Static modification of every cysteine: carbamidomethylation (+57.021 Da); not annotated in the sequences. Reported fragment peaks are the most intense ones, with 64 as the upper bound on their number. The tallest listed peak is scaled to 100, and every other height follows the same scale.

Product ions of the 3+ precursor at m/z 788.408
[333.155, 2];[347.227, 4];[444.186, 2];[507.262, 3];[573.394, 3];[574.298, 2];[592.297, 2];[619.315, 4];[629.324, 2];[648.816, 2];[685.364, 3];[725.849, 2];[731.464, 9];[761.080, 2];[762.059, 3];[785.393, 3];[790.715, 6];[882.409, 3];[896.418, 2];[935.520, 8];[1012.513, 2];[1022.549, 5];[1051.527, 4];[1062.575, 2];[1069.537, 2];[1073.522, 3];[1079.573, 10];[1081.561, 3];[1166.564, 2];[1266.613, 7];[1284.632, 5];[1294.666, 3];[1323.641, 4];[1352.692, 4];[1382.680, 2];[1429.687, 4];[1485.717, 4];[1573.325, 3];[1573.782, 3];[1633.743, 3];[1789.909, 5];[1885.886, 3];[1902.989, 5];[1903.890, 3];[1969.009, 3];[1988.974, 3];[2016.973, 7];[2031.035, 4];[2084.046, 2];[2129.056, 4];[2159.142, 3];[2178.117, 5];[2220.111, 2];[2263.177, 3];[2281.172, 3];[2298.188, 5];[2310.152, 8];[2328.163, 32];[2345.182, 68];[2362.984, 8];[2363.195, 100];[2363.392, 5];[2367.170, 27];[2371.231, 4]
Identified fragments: [(347.227, "y3 +ISK"), (573.394, "y5 +LL"), (731.464, "y7 +GT"), (935.520, "y9 +GM[+15.9949]"), (1022.549, "y10 +S"), (1079.573, "y11 +G"), (619.315, "y13++ +GT"), (1294.666, "y14 +G"), (1789.909, "y19"), (1902.989, "y20 +L"), (2031.035, "y21 +Q"), (2178.117, "y22 +F"), (333.155, "b3 +QGF"), (574.298, "b5 +QL"), (1012.513, "b9"), (1069.537, "b10 +G"), (592.297, "b12++ +GG"), (1284.632, "b13 +T"), (1485.717, "b16 +GSG"), (1903.890, "b20"), (2016.973, "b21 +L"), (444.186, "b4-NH3"), (882.409, "b8-NH3"), (1051.527, "b10-H2O"), (1166.564, "b12-NH3"), (1266.613, "b13-H2O"), (1323.641, "b14-H2O"), (1885.886, "b20-H2O"), (1988.974, "a21"), (2363.195, "precursor")]
Plausible peptides:
  QGFQLTHSLGGGTGSGM[+15.9949]GTLLISK: 0.99
Modifications: oxidation on M17
Formula: C101H167N29O34S
Calculated monoisotopic mass: 2362.1951 Da
Share of listed intensity explained: 49%
Cleavage: one end was not made by the enzyme

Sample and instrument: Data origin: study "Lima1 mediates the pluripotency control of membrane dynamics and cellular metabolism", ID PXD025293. Organism(s): Mus musculus. The proteins had been digested by trypsin. The instrument was timsTOF Pro. Fragment m/z values are singly charged equivalents where a charge could be assigned, and as recorded otherwise.